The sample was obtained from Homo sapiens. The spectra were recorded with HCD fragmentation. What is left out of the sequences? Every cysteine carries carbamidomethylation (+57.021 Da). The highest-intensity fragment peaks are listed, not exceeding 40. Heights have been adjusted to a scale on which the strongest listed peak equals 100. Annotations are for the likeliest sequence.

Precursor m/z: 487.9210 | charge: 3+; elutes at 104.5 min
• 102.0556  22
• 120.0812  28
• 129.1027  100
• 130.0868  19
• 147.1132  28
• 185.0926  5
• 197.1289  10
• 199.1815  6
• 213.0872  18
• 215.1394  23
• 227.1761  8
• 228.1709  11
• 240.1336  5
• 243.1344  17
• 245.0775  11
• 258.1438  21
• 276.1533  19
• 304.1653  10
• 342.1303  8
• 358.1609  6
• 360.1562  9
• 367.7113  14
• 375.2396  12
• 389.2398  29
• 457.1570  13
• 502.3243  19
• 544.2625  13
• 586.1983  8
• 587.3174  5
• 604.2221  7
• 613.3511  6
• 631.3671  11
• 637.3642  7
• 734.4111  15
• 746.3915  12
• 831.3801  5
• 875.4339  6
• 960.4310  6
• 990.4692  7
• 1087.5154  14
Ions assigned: 147.1132 y(1) +K, 276.1533 y(2) +E, 389.2398 y(3) +L, 502.3243 y(4) +I, 631.3671 y(5) +E, 746.3915 y(6) +D, 875.4339 y(7) +E, 990.4692 y(8) +D, 1087.5154 y(9) +P, 544.2625 y(9)(2+), 228.1709 b(2) +VK, 375.2396 b(3) +F, 587.3174 b(5) +PD, 960.4310 b(8) +EDE, 129.1027 y(1)-H2O, 130.0868 y(1)-NH3, 258.1438 y(2)-H2O, 613.3511 y(5)-H2O, 185.0926 int. PD-CO, 199.1815 int. IL-CO, 213.0872 int. PD, 215.1394 int. EI-CO, 227.1761 int. IL, 243.1344 int. EI, 245.0775 int. DE, 342.1303 int. PDE, 358.1609 int. DEI, 360.1562 int. FPD, 457.1570 int. PDED, 586.1983 int. PDEDE, 102.0556 immonium E, 120.0812 immonium F
ID: VKFPDEDEILEK (0.99)
Modified residues: none | Theoretical neutral mass: 1460.7399 Da | Share of listed intensity explained: 88% | Protein's organism: Homo sapiens